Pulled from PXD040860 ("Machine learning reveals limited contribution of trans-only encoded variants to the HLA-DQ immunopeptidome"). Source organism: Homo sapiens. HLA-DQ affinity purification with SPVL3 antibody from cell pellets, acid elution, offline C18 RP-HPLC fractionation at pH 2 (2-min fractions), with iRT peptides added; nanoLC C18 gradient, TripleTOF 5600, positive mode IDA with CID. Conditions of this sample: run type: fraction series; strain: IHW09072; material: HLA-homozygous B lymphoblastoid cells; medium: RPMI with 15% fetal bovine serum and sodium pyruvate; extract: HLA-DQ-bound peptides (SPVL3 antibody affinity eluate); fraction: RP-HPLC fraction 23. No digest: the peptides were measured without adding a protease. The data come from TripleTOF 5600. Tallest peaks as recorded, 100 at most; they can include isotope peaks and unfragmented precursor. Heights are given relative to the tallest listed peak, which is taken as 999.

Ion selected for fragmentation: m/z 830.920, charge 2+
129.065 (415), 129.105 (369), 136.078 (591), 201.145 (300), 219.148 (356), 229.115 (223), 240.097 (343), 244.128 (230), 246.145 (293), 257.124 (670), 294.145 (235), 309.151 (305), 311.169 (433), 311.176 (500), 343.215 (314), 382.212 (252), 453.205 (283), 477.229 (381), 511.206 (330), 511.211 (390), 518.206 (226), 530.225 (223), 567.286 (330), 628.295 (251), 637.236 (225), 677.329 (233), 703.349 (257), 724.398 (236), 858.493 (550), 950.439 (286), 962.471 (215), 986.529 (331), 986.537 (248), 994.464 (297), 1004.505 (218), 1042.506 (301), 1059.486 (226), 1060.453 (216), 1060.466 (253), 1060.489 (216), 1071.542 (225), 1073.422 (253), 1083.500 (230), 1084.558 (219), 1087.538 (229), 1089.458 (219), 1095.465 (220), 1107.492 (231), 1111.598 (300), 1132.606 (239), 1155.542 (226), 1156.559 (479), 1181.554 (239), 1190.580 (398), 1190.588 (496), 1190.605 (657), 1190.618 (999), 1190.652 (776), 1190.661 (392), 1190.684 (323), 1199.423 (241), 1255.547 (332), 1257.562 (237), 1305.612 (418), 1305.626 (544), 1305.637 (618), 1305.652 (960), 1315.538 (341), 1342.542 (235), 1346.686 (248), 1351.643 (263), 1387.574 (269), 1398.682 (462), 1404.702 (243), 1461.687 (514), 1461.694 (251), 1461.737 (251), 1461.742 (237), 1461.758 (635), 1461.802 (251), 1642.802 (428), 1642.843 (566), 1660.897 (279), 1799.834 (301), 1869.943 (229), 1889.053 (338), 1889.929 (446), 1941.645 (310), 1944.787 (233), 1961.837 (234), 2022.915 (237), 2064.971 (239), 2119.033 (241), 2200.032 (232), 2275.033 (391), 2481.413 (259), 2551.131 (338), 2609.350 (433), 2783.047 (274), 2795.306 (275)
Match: QAGVDGFQVRDIENL
Assignment confidence: 90%
Not ruled out: none in contention
Modified residues: none
Matched intensity: 16%
Bond coverage: 6 of 14
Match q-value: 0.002
Taxon: Homo sapiens
Neutral mass: 1659.825 Da
Residues whose order the peaks leave open: Q1-A2, G6-F7, Q8-E13, N14-L15
Assigned peaks:
mz,ion
1190.62,y10
257.12,b3
1305.64,y11
1398.68,b13-NH3
511.21,b6-NH3
240.10,b3-NH3
986.53,y8
246.15,y2
453.21,b5-H2O
1461.74,y13
1404.70,y12
1155.54,b11-H2O
229.12,y2-NH3